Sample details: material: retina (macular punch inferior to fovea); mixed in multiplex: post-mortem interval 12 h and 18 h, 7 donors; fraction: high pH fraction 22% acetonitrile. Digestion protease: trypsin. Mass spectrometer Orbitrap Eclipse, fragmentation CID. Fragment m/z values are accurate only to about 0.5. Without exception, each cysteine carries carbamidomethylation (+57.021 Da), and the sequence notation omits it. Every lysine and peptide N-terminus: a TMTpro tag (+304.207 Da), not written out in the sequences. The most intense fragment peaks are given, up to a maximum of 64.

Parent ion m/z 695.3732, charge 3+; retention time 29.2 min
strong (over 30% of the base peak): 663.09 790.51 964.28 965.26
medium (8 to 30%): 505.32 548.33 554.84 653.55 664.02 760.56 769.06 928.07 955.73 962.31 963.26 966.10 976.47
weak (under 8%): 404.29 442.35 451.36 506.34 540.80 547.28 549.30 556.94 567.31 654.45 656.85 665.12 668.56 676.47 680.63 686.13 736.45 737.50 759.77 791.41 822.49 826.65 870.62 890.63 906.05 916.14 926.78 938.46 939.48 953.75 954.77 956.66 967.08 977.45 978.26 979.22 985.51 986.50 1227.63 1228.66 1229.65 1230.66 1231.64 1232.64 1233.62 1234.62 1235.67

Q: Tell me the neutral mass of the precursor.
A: 2083.098 Da; that is (m/z − 1.00728) times 3.

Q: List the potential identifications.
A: GADQKPTSADCAVR
Match confidence: 0.99
Other candidates: nothing close

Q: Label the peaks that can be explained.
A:
- y_4, 505.32
- y_4 13C, 506.34
- b_3, 548.33
- b_3 13C, 549.30
- b_5^2+, 554.84
- b_4, 676.47
- y_11^2+, 769.06
- b_10^2+, 790.51
- y_12^2+, 826.65
- b_12^2+, 906.05
- b_13^2+, 955.73
- y_9, 976.47
- y_9 13C, 977.45

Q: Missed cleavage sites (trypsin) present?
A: There are none.

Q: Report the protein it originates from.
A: SURP and G-patch domain-containing protein 2 (SUGP2, Q8IX01), residues 646 to 659.